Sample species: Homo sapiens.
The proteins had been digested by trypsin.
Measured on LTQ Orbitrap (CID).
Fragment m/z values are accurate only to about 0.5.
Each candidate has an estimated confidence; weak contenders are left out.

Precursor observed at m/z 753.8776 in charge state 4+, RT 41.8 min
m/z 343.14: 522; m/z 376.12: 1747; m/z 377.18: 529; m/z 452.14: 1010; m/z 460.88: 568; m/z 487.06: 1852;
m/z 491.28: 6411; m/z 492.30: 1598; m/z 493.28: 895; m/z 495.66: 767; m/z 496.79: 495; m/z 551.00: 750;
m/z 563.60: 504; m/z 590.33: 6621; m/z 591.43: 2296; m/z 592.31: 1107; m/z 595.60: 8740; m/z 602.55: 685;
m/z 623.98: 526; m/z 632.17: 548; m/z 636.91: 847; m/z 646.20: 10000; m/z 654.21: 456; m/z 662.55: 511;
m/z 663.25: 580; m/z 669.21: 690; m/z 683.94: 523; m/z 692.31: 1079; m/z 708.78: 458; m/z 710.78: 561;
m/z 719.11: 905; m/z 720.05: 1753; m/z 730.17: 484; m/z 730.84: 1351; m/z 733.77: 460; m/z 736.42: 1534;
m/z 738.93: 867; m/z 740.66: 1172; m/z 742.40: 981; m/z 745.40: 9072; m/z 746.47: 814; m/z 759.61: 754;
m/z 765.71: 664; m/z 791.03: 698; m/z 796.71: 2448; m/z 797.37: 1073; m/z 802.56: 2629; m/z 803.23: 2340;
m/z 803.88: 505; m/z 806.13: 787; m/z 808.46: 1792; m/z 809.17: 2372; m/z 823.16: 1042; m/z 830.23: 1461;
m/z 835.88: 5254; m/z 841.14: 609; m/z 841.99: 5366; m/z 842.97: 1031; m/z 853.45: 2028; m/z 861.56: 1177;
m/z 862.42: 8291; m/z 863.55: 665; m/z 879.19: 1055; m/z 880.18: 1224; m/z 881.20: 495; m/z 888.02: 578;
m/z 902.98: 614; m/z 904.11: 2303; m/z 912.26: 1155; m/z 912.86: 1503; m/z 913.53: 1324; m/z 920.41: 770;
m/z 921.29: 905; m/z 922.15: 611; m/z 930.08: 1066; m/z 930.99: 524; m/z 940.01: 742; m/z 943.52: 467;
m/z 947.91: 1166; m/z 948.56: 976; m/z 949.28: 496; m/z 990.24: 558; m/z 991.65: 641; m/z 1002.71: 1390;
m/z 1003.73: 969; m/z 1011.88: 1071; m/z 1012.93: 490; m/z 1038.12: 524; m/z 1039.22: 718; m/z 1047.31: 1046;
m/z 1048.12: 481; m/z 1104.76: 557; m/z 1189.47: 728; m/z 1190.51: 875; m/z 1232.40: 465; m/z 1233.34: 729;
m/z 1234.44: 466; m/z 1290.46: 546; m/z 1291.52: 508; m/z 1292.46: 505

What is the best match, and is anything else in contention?
  (+229.16)-LPNSDFSQATPNQQTYANSEVDK(+229.16)	almost certain

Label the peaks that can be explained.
[(343.14, "b1"), (376.12, "y1"), (377.18, "y1 13C"), (491.28, "y2"), (492.30, "y2 13C"), (590.33, "y3"), (591.43, "y3 13C"), (595.60, "b9++"), (692.31, "y10++"), (742.40, "b12-H2O++"), (862.42, "y13++"), (912.86, "y14++"), (920.41, "y6"), (930.08, "b15++"), (947.91, "y15++"), (991.65, "y7"), (1011.88, "y16++ or b16++"), (1189.47, "b9")]